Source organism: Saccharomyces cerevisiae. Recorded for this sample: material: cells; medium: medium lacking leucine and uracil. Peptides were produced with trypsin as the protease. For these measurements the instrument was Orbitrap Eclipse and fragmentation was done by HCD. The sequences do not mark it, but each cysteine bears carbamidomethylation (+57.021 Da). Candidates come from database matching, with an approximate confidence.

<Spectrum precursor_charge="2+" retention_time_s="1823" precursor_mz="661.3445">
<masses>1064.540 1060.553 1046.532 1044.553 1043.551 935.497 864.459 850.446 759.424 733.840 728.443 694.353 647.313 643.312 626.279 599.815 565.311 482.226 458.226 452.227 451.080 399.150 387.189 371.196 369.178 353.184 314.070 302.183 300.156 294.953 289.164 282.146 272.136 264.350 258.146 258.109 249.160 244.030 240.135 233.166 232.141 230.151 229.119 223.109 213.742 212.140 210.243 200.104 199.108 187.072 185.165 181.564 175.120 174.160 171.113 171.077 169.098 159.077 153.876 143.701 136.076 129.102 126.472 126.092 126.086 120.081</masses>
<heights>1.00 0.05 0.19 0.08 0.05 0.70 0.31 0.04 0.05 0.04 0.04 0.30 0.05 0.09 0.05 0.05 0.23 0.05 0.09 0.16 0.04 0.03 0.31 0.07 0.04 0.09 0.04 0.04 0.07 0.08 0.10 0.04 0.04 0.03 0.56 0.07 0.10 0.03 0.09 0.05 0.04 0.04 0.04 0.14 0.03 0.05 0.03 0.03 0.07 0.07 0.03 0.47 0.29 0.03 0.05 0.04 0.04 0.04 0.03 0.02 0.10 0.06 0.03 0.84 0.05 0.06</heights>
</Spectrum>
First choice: SK[Acetyl]EAK[Acetyl]ELYNR - fairly confident
Modified residues: acetylation on K2 and acetylation on K5; Monoisotopic mass: 1320.6674 Da; Precursor mass error: +5.3 ppm; Intensity explained: 69%; Source protein: SAGA complex subunit ADA2 (ADA2, Q02336); Protein's organism: Saccharomyces cerevisiae
Identified fragments: 175.12 -> y1 | 289.16 -> y2 | 452.23 -> y3 | 565.31 -> y4 | 694.35 -> y5 | 864.46 -> y6 | 935.50 -> y7 | 1064.54 -> y8 | 258.15 -> b2 | 387.19 -> b3 | 458.23 -> b4 | 272.14 -> y2-17 | 1046.53 -> y8-18 | 240.14 -> b2-18 | 369.18 -> b3-18 | 230.15 -> a2 | 282.15 -> internal K[Acetyl]E-18 | 300.16 -> internal K[Acetyl]E | 353.18 -> internal K[Acetyl]EA-18 | 371.20 -> internal K[Acetyl]EA | 126.09 -> K(ac)-17 immonium | 136.08 -> Y immonium